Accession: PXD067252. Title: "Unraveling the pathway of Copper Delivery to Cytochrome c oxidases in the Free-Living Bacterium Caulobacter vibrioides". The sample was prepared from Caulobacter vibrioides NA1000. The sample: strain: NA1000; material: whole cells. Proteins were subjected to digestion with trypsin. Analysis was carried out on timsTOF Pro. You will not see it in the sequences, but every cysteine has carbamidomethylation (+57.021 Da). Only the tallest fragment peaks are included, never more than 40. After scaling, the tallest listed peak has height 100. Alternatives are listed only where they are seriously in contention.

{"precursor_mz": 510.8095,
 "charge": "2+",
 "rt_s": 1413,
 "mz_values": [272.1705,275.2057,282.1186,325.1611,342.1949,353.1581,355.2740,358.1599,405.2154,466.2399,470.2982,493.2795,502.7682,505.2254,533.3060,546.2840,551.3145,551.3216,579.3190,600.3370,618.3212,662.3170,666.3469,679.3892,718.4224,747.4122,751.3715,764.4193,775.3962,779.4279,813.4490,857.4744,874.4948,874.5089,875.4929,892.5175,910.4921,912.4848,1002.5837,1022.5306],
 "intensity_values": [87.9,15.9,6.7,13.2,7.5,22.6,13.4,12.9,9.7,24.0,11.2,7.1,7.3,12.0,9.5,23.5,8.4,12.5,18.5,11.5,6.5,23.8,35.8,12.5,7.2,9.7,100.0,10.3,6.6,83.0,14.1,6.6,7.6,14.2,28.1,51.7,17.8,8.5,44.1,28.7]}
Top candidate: KLLDEFKK
Est. probability: 0.99
Modified residues: none
Calculated mass: 1019.6015 Da
Mass error: +2.9 ppm
Share of listed intensity explained: 37%
Cleavages seen: 6 of 7
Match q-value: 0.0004
Species: Caulobacter vibrioides
Stretches of unproven order: E5-F6
Fragment ions: 275.2057 y2, 325.1611 y5-NH3²⁺, 355.2740 b3, 358.1599 internal LDE, 405.2154 internal EFK, 470.2982 b4, 533.3060 y4-H2O, 551.3216 y4, 666.3469 y5, 779.4279 y6, 857.4744 b7-NH3, 874.5089 b7, 875.4929 y7-NH3, 892.5175 y7